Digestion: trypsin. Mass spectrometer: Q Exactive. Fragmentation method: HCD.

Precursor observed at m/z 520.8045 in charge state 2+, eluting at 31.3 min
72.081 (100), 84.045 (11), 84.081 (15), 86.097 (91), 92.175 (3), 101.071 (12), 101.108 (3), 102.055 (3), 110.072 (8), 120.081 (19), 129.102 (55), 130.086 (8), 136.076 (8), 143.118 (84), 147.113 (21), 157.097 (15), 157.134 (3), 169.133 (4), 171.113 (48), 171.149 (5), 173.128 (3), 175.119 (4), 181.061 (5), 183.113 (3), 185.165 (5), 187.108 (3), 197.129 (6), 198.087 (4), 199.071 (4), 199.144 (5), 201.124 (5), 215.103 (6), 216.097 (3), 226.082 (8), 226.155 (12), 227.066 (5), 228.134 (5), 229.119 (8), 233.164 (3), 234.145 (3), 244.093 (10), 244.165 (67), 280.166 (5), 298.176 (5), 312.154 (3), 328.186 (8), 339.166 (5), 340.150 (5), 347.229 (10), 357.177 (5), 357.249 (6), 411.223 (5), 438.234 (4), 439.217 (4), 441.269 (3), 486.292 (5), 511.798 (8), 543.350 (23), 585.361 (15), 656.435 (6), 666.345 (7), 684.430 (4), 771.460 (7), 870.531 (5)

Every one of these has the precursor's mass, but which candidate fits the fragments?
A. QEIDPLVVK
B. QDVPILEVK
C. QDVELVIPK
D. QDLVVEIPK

QDLVVEIPK, listed as D. b and y ion matches: 1 for A, 2 for B, 4 for C and 8 for D.

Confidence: 0.99
Peak labels: 72.08: imm V, 84.05: imm E-H2O, 84.08: imm K-NH3, 86.10: imm L/I, 101.07: a1, 101.11: imm K, 102.06: imm E, 129.10: y1-H2O, 130.09: y1-NH3, 147.11: y1, 171.15: int VV-CO, 199.14: int VV, 201.12: int DL-CO, 216.10: a2, 226.08: b2-H2O, 226.16: y2-H2O, 227.07: b2-NH3, 229.12: int DL, 244.09: b2, 244.17: y2, 328.19: int DLV, 339.17: b3-H2O, 340.15: b3-NH3, 357.18: b3, 357.25: y3, 438.23: b4-H2O, 439.22: b4-NH3, 441.27: int LVVE, 486.29: y4, 511.80: precursor-H2O++, 585.36: y5, 666.35: b6-H2O, 684.43: y6
Likely interfering peptide: AVVDIPVTVK (2+, m/z 520.82): 171.11: b2, 347.23: y3, 543.35: y5, 656.44: y6, 771.46: y7, 870.53: y8